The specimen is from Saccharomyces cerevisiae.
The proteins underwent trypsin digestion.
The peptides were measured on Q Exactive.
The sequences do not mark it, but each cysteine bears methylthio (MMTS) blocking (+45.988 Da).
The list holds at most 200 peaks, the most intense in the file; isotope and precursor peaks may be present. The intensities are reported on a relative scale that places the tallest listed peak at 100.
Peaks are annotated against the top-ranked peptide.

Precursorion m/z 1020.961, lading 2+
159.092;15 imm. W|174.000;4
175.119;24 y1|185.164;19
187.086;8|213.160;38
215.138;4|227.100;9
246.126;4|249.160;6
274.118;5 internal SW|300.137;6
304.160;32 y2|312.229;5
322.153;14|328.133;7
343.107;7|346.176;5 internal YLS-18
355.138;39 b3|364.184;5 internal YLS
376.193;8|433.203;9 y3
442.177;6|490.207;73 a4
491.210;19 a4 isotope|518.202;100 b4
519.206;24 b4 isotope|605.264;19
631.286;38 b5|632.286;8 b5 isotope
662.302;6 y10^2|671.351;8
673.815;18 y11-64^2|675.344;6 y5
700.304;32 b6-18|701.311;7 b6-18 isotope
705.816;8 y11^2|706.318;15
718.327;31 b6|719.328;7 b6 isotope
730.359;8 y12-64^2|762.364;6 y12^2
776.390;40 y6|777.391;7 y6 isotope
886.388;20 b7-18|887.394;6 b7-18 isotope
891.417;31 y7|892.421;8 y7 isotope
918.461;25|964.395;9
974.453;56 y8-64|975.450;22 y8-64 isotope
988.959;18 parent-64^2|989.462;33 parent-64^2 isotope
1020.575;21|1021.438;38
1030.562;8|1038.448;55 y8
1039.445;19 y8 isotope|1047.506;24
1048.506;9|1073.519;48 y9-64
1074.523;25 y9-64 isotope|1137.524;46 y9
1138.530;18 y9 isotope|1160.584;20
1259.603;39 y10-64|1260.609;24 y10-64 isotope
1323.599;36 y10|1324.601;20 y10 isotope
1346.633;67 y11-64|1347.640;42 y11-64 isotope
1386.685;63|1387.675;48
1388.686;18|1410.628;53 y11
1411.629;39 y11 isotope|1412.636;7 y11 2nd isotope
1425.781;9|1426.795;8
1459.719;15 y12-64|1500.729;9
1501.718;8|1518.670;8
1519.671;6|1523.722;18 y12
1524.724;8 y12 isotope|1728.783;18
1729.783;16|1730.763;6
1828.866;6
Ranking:
1) [-17.0265]-QGWYLSWVM[+15.9949]DTNKEER (high)
Mods: cyclisation to pyroglutamate on the N-terminus and oxidation on M9 | Molecular formula: C91H129N23O29S | Backbone bonds with an ion: 12 of 15 | From protein: Eukaryotic peptide chain release factor GTP-binding subunit (SUP35, P05453) | Location: 305-320 | Taxon: Saccharomyces cerevisiae | Order not shown by the fragments: Q1-W3, N12-K13